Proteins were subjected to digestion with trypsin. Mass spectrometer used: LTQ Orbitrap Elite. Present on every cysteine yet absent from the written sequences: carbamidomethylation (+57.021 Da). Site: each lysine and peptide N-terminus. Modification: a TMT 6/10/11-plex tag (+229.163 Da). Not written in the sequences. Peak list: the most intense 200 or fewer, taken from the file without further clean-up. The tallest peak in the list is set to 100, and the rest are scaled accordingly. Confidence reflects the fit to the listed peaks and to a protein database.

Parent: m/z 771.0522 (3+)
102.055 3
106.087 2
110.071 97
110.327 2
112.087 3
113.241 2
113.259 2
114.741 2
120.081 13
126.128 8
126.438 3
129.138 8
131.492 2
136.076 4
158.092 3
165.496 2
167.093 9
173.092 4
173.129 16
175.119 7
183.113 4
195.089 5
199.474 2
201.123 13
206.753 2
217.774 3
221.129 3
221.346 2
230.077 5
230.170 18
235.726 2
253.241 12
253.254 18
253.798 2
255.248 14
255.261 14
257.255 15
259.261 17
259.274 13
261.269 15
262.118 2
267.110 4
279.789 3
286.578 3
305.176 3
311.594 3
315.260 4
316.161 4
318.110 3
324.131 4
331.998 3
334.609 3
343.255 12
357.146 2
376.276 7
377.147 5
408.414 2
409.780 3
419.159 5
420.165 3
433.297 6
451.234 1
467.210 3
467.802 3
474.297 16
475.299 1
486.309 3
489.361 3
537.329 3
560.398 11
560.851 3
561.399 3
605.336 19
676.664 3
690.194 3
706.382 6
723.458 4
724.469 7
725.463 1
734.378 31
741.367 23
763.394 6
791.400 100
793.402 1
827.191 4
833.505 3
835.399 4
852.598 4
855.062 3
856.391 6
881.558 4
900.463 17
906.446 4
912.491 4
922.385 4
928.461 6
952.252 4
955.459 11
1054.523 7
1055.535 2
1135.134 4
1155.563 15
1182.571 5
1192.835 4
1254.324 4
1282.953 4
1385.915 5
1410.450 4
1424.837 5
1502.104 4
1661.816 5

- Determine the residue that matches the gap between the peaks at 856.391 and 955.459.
  Subtraction gives 99.068, which matches the residue mass of valine (V) (99.068).

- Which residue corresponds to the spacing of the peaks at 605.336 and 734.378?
  The step is 129.042; glutamate (E) has residue mass 129.043 and matches it.

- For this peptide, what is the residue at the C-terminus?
  R, that is, arginine.

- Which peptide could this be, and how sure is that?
  1. LMMEGHEVTVVDNFFTGR	99%

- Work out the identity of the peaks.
  102.055,imm. E
110.071,imm. H
112.087,imm. R-NH3
120.081,imm. F
126.128,reporter
129.138,reporter
158.092,y1-NH3
167.093,GH-CO internal
173.129,VT-CO internal
175.119,y1
183.113,VT-H2O internal
195.089,GH internal
201.123,VT internal
230.077,DN internal
230.170,whole tag
262.118,NF internal
267.110,HE internal
315.260,a1
316.161,y3-NH3
318.110,MEG internal
324.131,EGH internal
343.255,b1
377.147,DNF internal
474.297,b2
475.299,b2 isotope
605.336,b3
706.382,a4
734.378,b4
741.367,y6
791.400,b5
856.391,y7
900.463,a6
928.461,b6
955.459,y8
1054.523,y9
1055.535,y9 isotope
1155.563,y10

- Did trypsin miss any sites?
  Missed cleavages: none.

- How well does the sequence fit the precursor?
  m/z (calc) = 771.0519; error = +0.3 ppm.

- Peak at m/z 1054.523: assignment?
  m/z 1054.523: y9, the last 9 residues (VVDNFFTGR), charge 1+.